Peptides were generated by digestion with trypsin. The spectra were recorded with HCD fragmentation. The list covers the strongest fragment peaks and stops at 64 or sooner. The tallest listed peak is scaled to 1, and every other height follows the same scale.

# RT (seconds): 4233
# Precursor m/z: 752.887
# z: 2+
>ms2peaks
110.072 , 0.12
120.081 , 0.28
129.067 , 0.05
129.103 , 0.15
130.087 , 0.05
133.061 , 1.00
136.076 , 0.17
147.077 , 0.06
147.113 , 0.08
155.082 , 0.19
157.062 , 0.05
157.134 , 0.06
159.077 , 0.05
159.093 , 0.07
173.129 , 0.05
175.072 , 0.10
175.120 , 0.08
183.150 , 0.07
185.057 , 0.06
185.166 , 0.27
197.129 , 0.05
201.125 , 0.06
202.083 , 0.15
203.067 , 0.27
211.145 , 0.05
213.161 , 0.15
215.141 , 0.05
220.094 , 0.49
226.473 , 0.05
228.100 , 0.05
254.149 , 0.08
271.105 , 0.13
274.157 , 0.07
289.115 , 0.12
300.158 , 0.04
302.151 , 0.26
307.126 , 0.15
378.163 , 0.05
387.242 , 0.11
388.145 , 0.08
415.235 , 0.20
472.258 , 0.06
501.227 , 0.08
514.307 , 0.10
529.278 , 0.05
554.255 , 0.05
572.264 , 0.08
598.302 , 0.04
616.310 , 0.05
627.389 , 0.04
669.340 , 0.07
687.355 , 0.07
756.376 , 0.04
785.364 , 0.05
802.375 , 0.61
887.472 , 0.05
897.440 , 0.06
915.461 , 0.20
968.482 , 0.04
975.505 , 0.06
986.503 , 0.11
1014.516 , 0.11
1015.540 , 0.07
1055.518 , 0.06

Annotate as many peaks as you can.
133.06: y_1, 220.09: y_2, 120.08: imm. F, 203.07: y_2-NH3, 185.17: a_2, 302.15: int PGF, 415.24: int LPGF, 155.08: int PG, 202.08: y_2-H2O, 307.13: y_3, 213.16: b_2, 289.12: y_3-H2O, 514.31: b_5, 175.07: int SS, 183.15: int LP-CO, 472.26: int PGFLG, 147.08: int SS-CO, 378.16: y_4, 529.28: int PGFLGG, 211.15: int LP, 159.08: int SA, 157.06: int SS-H2O, 300.16: int ADL, 627.39: b_6

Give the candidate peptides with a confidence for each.
VLPGFLGGSADLASSN
ID confidence: probable
Competing matches: VIPGFLGGSADLASSN, unlikely
The sequence fits with Ile and with Leu.

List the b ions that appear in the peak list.
b2, b5 and b6.

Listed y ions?
y1, y2, y3 and y4.